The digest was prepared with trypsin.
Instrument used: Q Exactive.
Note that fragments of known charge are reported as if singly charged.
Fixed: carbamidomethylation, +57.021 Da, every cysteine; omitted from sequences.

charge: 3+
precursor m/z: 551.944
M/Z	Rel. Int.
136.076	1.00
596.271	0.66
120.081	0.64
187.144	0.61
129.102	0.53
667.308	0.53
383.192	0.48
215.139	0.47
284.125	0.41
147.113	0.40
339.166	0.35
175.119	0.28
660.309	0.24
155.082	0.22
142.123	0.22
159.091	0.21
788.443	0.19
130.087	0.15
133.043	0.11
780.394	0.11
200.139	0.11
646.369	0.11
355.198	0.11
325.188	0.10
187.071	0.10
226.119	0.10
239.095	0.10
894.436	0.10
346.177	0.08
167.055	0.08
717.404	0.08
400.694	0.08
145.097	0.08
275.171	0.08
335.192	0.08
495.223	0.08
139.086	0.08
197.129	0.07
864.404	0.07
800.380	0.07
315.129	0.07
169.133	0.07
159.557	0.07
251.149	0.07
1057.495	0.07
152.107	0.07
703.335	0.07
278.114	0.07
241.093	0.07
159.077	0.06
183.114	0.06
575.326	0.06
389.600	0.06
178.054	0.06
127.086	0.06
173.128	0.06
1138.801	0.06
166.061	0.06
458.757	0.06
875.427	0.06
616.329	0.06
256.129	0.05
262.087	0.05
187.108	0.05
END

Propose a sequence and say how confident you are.
LTPGEVYNLATCSTK
Assignment confidence: high

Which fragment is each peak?
immonium Y	136.076
y5	596.271
a2	187.144
y1-H2O	129.102
y6	667.308
int(PGEV)	383.192
b2	215.139
int(PGE)	284.125
y1	147.113
int(PG)	155.082
y1-NH3	130.087
immonium C(cam)	133.043
y7	780.394
int(GE)	187.071
y8	894.436
y3	335.192
y4	495.223
b2-H2O	197.129
y9	1057.495
int(YN)	278.114
int(GE-CO)	159.077
int(PG-CO)	127.086
int(TPG)	256.129
int(TC)	262.087

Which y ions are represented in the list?
y1, y3, y4, y5, y6, y7, y8 and y9.

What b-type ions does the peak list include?
b2.

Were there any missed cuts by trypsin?
Count: 0.

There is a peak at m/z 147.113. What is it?
m/z 147.113 is identified as y1, representing the last residue (K), charge 1+.